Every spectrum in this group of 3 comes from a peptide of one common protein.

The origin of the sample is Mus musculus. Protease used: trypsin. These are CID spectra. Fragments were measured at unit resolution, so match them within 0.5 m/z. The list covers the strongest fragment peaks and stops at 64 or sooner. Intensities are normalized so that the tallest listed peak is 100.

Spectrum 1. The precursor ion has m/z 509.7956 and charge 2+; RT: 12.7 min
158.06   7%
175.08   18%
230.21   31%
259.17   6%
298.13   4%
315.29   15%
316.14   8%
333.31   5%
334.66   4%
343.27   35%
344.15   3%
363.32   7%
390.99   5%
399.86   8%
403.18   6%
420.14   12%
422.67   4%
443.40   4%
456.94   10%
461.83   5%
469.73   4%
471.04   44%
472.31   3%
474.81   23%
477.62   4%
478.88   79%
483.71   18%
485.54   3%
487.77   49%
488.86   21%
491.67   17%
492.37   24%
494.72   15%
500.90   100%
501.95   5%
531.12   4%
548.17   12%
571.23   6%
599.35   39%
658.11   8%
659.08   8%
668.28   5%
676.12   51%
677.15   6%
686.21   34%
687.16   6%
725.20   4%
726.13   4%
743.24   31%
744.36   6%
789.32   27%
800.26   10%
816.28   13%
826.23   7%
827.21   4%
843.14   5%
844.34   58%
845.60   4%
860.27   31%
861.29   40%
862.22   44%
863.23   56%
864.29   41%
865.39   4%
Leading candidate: (tmt)-LQQSGTR
Assignment confidence: 0.99
Next best: none close
Peak annotations: 175.08 y1, 315.29 a1, 343.27 b1, 420.14 y4, 471.04 b2, 500.90 precursor-H2O++, 531.12 y5-NH3, 548.17 y5, 571.23 a3, 599.35 b3, 659.08 y6-NH3, 668.28 b4-H2O, 676.12 y6, 677.15 y6 M+1, 686.21 b4, 687.16 b4 M+1, 725.20 b5-H2O, 743.24 b5, 744.36 b5 M+1, 816.28 a6, 826.23 b6-H2O, 844.34 b6

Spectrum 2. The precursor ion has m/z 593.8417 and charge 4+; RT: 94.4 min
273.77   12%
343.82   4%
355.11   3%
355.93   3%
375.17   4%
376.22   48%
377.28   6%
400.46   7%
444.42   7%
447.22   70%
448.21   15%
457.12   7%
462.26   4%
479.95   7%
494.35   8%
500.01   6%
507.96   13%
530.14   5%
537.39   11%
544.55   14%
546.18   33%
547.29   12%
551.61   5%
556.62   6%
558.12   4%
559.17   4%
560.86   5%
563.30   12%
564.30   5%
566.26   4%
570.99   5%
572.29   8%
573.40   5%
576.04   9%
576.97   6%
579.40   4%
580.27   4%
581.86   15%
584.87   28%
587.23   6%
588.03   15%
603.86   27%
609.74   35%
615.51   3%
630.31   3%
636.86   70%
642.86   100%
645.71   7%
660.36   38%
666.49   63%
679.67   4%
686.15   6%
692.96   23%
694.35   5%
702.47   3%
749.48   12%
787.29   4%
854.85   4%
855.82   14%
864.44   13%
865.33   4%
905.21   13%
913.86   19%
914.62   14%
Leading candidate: (tmt)-VQTQLNTEQLIDDVVAK(tmt)
Assignment confidence: 0.99
Next best: none close
Peak annotations: 273.77 y3++, 376.22 y1, 377.28 y1 M+1, 447.22 y2, 448.21 y2 M+1, 507.96 b7++, 546.18 y3, 547.29 y3 M+1, 563.30 b8-H2O++, 572.29 b8++, 615.51 y9++, 692.96 b10++, 749.48 b11++, 864.44 b13++, 905.21 b14-H2O++, 913.86 b14++

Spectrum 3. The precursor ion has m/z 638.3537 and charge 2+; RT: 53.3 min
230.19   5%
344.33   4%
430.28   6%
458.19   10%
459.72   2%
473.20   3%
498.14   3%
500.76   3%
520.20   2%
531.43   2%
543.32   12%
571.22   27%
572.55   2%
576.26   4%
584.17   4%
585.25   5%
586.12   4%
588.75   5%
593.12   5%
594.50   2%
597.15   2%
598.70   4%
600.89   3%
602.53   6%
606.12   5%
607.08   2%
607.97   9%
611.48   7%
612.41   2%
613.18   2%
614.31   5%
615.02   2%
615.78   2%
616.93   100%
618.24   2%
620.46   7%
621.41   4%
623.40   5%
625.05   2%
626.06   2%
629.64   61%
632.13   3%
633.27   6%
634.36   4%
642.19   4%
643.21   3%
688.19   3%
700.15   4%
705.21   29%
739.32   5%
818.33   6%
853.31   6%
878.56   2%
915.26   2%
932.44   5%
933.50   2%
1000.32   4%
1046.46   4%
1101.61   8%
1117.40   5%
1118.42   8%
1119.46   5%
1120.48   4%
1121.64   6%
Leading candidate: (tmt)-NNIPANFTR
Assignment confidence: 0.99
Next best: none close
Peak annotations: 458.19 b2, 543.32 a3, 571.22 b3, 629.64 precursor-H2O++, 688.19 y6-NH3, 705.21 y6, 739.32 b5, 818.33 y7, 853.31 b6, 932.44 y8, 933.50 y8 M+1, 1101.61 b8

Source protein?
UAP56-interacting factor (Fyttd1, Q91Z49).

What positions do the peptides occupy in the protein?
LQQSGTR (57-63), NNIPANFTR (166-174), VQTQLNTEQLIDDVVAK (198-214).

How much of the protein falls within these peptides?
The peptides cover 33 of the 317 residues, i.e. 10%.